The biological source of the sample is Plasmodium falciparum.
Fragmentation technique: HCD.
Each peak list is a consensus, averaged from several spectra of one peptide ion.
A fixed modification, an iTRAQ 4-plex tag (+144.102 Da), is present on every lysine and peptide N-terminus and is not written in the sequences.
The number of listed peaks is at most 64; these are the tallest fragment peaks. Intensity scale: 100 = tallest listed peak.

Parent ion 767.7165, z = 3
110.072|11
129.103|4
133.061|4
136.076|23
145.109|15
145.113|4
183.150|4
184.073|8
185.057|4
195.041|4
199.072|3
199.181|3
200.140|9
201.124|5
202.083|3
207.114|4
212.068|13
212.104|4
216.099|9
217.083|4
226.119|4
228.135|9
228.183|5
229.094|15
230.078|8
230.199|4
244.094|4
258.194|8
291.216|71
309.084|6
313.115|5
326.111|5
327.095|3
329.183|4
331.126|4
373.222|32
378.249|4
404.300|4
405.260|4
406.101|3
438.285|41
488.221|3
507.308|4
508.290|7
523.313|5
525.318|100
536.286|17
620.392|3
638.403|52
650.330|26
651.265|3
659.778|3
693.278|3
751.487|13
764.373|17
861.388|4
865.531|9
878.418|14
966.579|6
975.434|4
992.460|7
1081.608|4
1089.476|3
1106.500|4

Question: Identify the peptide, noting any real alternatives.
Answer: {"LDYNNNNNNDTNLISFK": "99%"}

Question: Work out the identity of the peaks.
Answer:
136.076 → imm. Y
145.109 → intact tag
199.072 → internal DT-H2O
200.140 → internal NL-CO
201.124 → internal IS
202.083 → internal ND-CO
216.099 → internal TN
217.083 → internal DT
228.135 → internal NL
229.094 → internal NN
230.078 → internal ND
230.199 → a1
258.194 → b1
291.216 → y1
313.115 → internal NDT-H2O
329.183 → internal TNL
331.126 → internal NDT
373.222 → b2
438.285 → y2
507.308 → y3-H2O
508.290 → a3
525.318 → y3
536.286 → b3
620.392 → y4-H2O
638.403 → y4
650.330 → b4
751.487 → y5
764.373 → b5
861.388 → b6-NH3
865.531 → y6
878.418 → b6
966.579 → y7
975.434 → b7-NH3
992.460 → b7
1081.608 → y8
1089.476 → b8-NH3
1106.500 → b8